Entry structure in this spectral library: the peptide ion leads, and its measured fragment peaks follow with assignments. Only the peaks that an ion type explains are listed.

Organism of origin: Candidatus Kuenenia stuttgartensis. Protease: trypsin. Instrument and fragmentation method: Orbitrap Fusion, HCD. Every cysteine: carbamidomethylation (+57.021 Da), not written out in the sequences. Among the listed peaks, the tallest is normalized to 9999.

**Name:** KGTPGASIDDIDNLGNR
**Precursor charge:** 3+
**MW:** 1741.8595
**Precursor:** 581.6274
Product m/z  Height  assignment
688.341  9999  y6
942.458  9325  b10
346.185  5937  y3
573.314  4821  y5
599.318  3313  b7
459.270  2259  y4
671.314  2251  y6-NH3
1031.481  2036  y9
827.431  1534  b9
200.141  1477  internal-NL-CO
916.454  1461  y8
201.125  1438  internal-SI
175.120  1359  y1
801.426  1356  y7
512.286  1316  b6
719.856  1225  y14-H2O++
712.403  1219  b8
287.173  1145  b3
1170.570  1138  b12
556.287  934  y5-NH3
924.448  934  b10-H2O
229.120  903  internal-ID
1014.454  867  y9-NH3
1284.614  767  b13
228.136  729  internal-NL
541.265  622  internal-PGASID
344.147  610  internal-IDD
Estimated confidence: near certain

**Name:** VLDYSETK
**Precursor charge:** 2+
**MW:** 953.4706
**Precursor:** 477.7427
Product m/z  Height  assignment
742.329  9999  y6
185.166  8461  a2
855.413  4240  y7
248.162  3720  y2
627.301  3640  y5
464.237  2304  y4
213.161  1651  b2
129.103  1562  y1-H2O
147.114  1454  y1
359.194  1050  y3-H2O
136.076  937  immonium Y
251.104  908  internal-YS
279.099  781  internal-DY
724.318  781  y6-H2O
377.205  742  y3
348.121  736  internal-DYS-H2O
217.083  641  internal-SE
230.151  627  y2-H2O
366.131  613  internal-DYS
318.131  580  internal-SET
130.087  579  y1-NH3
328.188  472  b3
446.227  433  y4-H2O
Estimated confidence: near certain